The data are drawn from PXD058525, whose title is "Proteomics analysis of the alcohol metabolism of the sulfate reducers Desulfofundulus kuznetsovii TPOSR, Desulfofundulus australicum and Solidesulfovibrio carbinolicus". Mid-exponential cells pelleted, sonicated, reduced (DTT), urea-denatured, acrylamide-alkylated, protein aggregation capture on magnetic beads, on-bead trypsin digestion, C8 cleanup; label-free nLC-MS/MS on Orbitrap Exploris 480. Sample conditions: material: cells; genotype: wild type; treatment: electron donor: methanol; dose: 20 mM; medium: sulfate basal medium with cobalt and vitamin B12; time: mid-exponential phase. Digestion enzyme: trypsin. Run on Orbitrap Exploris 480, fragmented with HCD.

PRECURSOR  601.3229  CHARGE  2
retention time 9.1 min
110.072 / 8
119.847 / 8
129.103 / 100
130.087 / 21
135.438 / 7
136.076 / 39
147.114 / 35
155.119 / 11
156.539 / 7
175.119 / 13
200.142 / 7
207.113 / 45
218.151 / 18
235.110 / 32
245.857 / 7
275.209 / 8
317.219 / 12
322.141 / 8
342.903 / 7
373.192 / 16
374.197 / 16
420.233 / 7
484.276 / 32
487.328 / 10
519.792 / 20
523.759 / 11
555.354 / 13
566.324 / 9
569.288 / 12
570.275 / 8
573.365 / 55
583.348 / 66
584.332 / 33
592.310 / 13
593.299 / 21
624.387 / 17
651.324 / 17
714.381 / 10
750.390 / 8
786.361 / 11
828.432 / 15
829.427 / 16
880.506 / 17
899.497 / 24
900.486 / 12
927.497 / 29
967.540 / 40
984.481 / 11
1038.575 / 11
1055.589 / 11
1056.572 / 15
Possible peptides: {"YASGAQHAVVAK": "secure, 99%"}
Mods: none
Formula: C53H84N16O16
Theoretical neutral mass: 1200.6251 Da
Precursor mass error: +5.1 ppm
Intensity explained: 48%
Backbone bonds with an ion: 9 of 11
Neutral mass: 1200.631 Da
Peak labels: 110.072 [immonium H], 129.103 [y1-H2O], 130.087 [y1-NH3], 136.076 [immonium Y], 147.114 [y1], 200.142 [y2-H2O], 207.113 [a2], 218.151 [y2], 235.110 [b2], 317.219 [y3], 322.141 [b3], 484.276 [y10++], 487.328 [y5], 519.792 [y11++], 624.387 [y6], 786.361 [b8], 880.506 [y9], 967.540 [y10], 1038.575 [y11]
Likely co-fragmented peptide: LRSEIDNVKK [z=2] - 275.209 [y2], 714.381 [b6], 828.432 [b7], 927.497 [b8], 1055.589 [b9]